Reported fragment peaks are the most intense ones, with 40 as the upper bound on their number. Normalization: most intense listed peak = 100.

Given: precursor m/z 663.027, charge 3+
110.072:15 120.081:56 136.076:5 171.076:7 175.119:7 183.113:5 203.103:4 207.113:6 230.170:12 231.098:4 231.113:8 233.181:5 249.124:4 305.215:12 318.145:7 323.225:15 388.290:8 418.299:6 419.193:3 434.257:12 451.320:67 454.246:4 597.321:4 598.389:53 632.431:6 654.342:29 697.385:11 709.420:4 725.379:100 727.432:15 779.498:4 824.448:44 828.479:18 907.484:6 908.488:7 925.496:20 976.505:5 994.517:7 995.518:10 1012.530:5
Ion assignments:
120.081 → imm F
136.076 → imm Y
203.103 → internal-TE-28
231.098 → internal-TE
231.113 → internal-FT-18
249.124 → internal-FT
305.215 → intact tag
434.257 → b1
451.320 → y1
597.321 → b2
598.389 → y2
654.342 → b3
697.385 → a4
709.420 → y3-18
725.379 → b4
727.432 → y3
824.448 → b5
828.479 → y4
907.484 → b6-18
925.496 → b6
994.517 → b7-18
1012.530 → b7
Sequence: [+304.2071]-EYGAVTSFTEFK[+304.2071]
P(correct): 99%
Mods: a TMTpro tag on the N-terminus and a TMTpro tag on K12 | Elemental formula: C80[13C]14H141N15[15N]4O27 | Share of listed intensity explained: 79% | Bonds covered: 11 of 11 | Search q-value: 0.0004 | From protein: Transforming growth factor beta receptor type 3 isoform X1 (TGFBR3, A0A9F2KWS4) | Position in protein: 167-178 | Protein's organism: Python bivittatus | Residues the ladder does not order: none

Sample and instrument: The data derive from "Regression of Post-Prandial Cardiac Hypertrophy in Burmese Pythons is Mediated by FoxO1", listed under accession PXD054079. The sample originates from Python bivittatus. Sample conditions: material: heart ventricle tissue; mixed: pooled feeding timepoints (TMT multiplex). Enzyme: trypsin. Instrument used: Q Exactive HF-X. Peaks come from MaxQuant's processed lists, in which most multiply charged fragments are given as 1+.